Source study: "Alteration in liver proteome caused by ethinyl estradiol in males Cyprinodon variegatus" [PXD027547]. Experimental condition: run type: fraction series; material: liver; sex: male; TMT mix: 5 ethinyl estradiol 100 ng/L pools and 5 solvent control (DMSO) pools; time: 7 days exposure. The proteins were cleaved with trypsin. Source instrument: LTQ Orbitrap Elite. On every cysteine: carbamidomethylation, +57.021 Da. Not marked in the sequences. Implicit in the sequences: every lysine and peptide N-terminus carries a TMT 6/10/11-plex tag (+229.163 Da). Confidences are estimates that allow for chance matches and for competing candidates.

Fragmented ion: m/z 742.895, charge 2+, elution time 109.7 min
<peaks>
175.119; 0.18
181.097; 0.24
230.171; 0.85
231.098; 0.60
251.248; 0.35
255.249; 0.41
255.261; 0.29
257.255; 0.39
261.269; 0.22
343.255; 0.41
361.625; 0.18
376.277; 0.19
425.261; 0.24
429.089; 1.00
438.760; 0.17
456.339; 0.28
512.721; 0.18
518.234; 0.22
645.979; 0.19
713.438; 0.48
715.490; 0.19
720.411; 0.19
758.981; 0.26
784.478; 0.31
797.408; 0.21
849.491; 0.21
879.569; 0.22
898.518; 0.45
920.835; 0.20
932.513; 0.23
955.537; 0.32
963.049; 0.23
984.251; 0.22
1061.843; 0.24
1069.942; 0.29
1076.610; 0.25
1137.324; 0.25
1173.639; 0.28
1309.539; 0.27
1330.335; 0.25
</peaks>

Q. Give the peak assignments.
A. 231.10 [y2], 343.26 [b1], 456.34 [b2], 713.44 [b5], 784.48 [b6], 898.52 [b7], 955.54 [b8], 230.17 [whole tag]

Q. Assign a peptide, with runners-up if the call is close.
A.
* IIAEGANGPTTPD (confidence 99%)

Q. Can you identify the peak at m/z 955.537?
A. The identity of the m/z 955.537 peak is b8: the first 8 residues (IIAEGANG), charge 1+.